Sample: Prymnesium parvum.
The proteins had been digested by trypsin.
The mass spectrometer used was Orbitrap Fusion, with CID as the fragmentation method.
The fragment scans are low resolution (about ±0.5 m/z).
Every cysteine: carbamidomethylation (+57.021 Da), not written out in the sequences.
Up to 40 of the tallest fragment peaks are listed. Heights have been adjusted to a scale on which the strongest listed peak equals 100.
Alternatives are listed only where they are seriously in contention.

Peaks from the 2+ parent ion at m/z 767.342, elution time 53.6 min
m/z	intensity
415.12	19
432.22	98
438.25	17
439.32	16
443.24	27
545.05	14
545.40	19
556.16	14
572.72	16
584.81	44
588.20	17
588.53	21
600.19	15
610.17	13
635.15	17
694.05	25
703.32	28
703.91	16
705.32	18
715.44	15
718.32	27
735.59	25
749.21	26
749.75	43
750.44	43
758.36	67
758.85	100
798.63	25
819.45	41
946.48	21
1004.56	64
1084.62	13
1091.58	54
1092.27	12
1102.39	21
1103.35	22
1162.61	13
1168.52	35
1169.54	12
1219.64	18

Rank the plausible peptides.
AGWGASGQNCIGAER
Est. probability: 99%

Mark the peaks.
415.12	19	?
432.22	98	y4
438.25	17	?
439.32	16	?
443.24	27	b5
545.05	14	?
545.40	19	y5
556.16	14	?
572.72	16	?
584.81	44	?
588.20	17	?
588.53	21	?
600.19	15	?
610.17	13	?
635.15	17	?
694.05	25	?
703.32	28	y13++
703.91	16	?
705.32	18	y6
715.44	15	b8
718.32	27	?
735.59	25	?
749.21	26	?
749.75	43	?
750.44	43	?
758.36	67	prec-H2O++
758.85	100	?
798.63	25	?
819.45	41	y7
946.48	21	?
1004.56	64	y9
1084.62	13	b11-H2O
1091.58	54	y10
1092.27	12	?
1102.39	21	b11
1103.35	22	?
1162.61	13	y11
1168.52	35	?
1169.54	12	?
1219.64	18	y12

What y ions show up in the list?
y4, y5, y6, y7, y9, y10, y11, y12 and y13.

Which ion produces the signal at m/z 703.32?
The m/z 703.32 peak is y13++, meaning the last 13 residues (WGASGQNCIGAER), charge 2+.

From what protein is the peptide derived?
Aldehyde dehydrogenase domain-containing protein (AB1Y20_001627, A0AB34KC73), residues 325 to 339.